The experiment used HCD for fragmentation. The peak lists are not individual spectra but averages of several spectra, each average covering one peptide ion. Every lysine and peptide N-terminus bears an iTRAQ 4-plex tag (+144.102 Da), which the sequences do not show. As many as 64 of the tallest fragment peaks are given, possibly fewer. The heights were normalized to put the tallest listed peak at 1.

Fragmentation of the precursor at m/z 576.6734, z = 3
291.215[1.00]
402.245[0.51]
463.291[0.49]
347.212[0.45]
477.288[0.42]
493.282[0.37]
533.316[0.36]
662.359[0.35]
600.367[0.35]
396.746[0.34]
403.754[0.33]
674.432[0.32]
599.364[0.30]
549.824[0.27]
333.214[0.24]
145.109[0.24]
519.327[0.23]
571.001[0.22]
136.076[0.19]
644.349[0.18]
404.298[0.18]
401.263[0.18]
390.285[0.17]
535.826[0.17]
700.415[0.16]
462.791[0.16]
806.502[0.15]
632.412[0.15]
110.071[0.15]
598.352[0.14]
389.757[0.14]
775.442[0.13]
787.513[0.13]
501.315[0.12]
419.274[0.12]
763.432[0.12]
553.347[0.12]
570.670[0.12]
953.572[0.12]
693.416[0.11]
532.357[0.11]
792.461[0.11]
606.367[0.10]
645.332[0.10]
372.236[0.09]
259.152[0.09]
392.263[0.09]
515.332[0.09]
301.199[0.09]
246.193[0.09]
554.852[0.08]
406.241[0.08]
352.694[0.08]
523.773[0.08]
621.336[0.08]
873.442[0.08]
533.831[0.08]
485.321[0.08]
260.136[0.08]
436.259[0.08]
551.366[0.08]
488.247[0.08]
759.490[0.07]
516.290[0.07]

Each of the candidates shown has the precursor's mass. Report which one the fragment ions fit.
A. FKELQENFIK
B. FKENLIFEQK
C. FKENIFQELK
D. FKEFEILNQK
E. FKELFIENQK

E fits best. Matches among the b and y ions: 8 for A, 4 for B, 5 for C, 7 for D and 13 for E.

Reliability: 99%
Peak identities: 291.215 [y1]; 419.274 [y2]; 533.316 [y3]; 662.359 [y4]; 775.442 [y5]; 693.416 [b3]; 347.212 [b3++]; 806.502 [b4]; 403.754 [b4++]; 953.572 [b5]; 477.288 [b5++]; 533.831 [b6++]; 598.352 [b7++]; 401.263 [y2-H2O]; 402.245 [y2-NH3]; 516.290 [y3-NH3]; 644.349 [y4-H2O]; 645.332 [y4-NH3]; 570.670 [prec-H2O+++]; 571.001 [prec-NH3+++]; 515.332 [int KEL]; 145.109 [cleaved tag]